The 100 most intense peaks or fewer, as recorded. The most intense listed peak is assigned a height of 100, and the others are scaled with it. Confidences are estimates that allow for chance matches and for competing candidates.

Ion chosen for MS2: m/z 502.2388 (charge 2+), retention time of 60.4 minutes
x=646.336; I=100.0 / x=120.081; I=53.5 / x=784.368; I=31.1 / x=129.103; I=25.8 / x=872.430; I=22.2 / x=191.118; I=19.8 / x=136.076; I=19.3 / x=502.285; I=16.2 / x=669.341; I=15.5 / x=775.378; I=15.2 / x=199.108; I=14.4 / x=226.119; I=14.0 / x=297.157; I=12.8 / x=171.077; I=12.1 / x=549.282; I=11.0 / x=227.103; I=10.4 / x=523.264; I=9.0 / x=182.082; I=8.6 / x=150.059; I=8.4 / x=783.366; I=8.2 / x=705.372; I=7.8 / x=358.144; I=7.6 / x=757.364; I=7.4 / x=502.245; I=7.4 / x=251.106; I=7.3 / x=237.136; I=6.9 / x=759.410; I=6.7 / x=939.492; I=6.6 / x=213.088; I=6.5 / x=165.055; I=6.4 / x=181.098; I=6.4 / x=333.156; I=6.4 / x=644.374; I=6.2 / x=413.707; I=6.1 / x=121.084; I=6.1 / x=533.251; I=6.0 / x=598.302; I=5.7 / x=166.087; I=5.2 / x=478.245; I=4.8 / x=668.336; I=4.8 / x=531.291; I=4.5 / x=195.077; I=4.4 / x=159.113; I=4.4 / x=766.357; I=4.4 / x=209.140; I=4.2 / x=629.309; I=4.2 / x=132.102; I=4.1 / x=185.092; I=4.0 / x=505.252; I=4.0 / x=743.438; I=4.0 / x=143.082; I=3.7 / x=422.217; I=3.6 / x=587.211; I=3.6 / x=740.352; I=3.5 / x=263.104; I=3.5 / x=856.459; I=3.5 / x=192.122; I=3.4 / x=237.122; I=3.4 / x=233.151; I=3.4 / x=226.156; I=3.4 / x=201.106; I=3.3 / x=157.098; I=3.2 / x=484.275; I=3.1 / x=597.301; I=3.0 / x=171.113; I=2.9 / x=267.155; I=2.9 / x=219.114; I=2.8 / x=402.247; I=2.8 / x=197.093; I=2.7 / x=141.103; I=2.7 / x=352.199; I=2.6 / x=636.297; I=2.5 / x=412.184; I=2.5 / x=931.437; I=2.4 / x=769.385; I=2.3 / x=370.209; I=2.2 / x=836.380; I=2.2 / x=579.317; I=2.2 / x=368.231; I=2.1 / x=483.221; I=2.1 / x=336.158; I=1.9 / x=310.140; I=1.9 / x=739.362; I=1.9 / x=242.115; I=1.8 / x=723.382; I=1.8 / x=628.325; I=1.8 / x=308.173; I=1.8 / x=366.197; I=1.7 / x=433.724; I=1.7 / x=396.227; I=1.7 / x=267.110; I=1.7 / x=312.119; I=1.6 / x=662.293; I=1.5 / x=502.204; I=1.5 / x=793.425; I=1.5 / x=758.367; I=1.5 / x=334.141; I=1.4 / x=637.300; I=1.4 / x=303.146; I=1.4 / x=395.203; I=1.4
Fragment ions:
132.102  y1 +L
478.245  y4 +SRC
549.282  y5 +A
646.336  y6 +P
775.378  y7 +E
872.430  y8 +P
358.144  b3 +MPE
628.325  y6-H2O
629.309  y6-NH3
757.364  y7-H2O
201.106  a2
758.367  y7-H2O isotope
Match: MPEPASRCL
Probability: 99%
Mods: none; Formula: C41H70N12O13S2; Precursor error: +0.4 ppm; Backbone bonds with an ion: 6 of 8; From protein: Protein canopy homolog 3 (CNPY3, Q9BT09); Location: 4-12; Precursor neutral mass: 1002.463 Da; Residues the ladder does not order: S6-C8

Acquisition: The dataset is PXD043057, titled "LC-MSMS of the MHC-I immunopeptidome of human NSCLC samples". The material is from Homo sapiens. Sample details: material: lung tumor tissue; clinical group: non-small cell lung carcinoma; extract: MHC class I immunoprecipitation (W6/32), eluted peptides. There was no protease digestion in this experiment. The instrument was orbitrap.